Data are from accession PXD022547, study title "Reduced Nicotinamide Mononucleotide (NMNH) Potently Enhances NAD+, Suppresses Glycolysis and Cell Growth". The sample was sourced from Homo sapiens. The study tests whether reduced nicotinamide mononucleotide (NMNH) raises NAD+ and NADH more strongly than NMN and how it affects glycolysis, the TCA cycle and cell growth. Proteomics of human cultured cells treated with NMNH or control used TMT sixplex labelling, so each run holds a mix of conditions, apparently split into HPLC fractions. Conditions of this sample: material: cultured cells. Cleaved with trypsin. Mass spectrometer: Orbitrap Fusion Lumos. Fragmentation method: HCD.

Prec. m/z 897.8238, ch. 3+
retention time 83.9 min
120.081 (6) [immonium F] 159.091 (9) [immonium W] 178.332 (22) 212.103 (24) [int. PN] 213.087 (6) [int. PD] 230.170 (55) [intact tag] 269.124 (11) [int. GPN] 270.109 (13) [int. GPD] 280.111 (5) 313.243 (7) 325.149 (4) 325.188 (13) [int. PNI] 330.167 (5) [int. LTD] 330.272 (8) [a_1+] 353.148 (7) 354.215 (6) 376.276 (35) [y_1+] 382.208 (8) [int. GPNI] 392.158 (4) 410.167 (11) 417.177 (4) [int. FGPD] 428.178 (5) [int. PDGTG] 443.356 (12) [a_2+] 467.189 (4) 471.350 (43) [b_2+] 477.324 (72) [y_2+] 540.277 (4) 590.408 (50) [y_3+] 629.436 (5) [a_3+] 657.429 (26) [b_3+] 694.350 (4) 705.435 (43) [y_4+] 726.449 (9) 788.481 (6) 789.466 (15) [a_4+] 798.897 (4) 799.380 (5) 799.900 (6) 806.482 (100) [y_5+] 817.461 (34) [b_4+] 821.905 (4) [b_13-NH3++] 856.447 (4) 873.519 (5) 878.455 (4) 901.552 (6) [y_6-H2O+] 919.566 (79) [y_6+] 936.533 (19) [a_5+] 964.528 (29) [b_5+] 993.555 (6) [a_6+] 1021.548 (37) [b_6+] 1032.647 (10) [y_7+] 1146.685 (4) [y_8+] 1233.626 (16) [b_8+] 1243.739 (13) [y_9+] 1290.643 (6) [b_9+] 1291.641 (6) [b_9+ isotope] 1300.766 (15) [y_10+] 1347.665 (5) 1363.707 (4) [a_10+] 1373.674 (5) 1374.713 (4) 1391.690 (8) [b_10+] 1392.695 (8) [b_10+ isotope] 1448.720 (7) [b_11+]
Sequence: K(+229.16)IWC(+57.02)FGPDGTGPNILTDITK(+229.16), confident
Modified residues: a TMT 6/10/11-plex tag on K1, carbamidomethylation on C4 and a TMT 6/10/11-plex tag on K20
Theoretical neutral mass: 2690.4508 Da
Bonds covered: 17 of 19
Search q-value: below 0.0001
From protein: Elongation factor 2 (EEF2, P13639)
Protein positions: 648-667
Species: Homo sapiens
Observed mass: 2690.450 Da